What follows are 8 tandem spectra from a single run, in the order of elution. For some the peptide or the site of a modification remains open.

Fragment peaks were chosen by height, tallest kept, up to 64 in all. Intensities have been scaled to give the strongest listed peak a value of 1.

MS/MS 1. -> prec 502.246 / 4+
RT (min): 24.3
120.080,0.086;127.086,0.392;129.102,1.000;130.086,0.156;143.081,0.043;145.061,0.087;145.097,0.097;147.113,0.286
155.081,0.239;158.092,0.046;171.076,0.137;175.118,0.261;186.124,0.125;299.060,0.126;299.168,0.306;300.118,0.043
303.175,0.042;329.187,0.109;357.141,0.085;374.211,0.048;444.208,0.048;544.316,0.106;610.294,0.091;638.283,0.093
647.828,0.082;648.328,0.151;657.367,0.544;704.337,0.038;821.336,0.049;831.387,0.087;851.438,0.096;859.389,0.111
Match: unknown

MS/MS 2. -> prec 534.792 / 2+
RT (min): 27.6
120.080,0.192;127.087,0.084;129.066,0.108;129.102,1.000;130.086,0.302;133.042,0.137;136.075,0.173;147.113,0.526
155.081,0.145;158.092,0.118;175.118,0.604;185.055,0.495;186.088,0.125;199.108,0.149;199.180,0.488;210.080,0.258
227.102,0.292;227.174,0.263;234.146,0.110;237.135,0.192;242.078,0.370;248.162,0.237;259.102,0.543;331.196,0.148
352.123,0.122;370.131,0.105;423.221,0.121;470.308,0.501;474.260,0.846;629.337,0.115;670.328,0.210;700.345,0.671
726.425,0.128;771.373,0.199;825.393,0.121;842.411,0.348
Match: not identified

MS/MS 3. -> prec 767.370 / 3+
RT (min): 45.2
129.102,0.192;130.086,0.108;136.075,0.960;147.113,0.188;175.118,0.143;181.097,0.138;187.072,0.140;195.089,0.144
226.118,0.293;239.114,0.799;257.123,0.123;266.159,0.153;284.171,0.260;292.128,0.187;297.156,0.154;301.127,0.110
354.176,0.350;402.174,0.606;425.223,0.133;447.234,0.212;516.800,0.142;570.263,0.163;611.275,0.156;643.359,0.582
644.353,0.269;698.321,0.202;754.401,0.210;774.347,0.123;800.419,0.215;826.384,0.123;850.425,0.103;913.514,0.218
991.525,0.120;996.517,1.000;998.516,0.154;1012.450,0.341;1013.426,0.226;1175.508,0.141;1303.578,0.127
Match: unidentified

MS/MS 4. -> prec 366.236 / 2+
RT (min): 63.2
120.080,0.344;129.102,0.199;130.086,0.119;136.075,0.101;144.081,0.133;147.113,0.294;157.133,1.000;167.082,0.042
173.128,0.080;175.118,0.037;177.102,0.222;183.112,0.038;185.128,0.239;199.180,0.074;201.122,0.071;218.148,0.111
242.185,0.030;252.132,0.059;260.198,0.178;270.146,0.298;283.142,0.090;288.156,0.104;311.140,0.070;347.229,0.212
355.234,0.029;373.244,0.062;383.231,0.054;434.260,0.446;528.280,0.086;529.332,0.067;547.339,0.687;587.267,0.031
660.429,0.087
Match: ALLSSLK, probability 98%
Modified residues: none
Elemental formula: C33H62N8O10
Intensity explained: 73%
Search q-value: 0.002
Order not fixed by the main ion series: none
Fragment ions: a2 157.133; y5 547.339; y4 434.260; internal-LSS-H2O 270.146; y1 147.113; b2 185.128; y3 347.229; y1-H2O 129.102; y2 260.198; y1-NH3 130.086; internal-LSS 288.156; y6 660.429; internal-LS-CO 173.128; internal-LS 201.122; y5-H2O 529.332; internal-LS-H2O 183.112; y2-H2O 242.185

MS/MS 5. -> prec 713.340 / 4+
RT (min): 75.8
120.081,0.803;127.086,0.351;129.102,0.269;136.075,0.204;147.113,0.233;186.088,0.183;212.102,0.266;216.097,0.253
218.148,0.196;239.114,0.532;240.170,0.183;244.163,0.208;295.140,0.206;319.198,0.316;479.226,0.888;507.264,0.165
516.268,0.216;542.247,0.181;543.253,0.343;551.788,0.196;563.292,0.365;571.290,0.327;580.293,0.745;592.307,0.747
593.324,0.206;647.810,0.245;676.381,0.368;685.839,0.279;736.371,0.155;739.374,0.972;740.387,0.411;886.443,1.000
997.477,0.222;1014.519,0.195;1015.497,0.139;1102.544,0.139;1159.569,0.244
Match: unidentified

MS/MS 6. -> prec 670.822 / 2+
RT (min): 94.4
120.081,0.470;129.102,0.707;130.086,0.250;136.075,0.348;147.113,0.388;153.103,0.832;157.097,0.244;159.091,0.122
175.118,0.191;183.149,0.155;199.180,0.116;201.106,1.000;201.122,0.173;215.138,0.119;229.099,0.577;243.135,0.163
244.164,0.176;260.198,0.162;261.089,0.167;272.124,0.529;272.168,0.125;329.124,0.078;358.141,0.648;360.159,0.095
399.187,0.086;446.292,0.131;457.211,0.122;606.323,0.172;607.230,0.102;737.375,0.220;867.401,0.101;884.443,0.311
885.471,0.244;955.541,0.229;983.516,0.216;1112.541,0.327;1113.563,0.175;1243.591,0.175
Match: no reliable match

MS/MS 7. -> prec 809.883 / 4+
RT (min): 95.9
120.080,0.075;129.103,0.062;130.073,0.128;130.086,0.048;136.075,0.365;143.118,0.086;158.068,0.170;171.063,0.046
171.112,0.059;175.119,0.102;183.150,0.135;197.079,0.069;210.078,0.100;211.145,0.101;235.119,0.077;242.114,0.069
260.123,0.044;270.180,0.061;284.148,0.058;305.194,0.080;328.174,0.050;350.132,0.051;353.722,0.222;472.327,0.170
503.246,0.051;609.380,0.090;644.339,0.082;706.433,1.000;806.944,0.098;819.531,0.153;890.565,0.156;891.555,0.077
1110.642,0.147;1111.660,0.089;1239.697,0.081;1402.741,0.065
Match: none found

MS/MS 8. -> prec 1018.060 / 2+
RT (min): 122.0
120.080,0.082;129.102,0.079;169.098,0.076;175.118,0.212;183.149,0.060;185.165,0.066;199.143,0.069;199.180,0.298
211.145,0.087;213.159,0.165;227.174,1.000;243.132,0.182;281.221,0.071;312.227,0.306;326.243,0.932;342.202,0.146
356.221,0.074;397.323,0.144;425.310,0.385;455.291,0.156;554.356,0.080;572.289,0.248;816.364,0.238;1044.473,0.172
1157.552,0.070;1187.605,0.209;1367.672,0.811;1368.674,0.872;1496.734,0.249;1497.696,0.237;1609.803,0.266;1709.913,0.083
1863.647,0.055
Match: no peptide assigned

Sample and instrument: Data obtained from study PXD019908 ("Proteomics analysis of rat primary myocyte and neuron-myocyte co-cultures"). The sample analysed here came from Rattus norvegicus. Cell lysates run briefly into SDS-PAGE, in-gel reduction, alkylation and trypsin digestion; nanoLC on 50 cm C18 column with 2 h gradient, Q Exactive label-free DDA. The proteins were cleaved with trypsin. The instrument used was Q Exactive.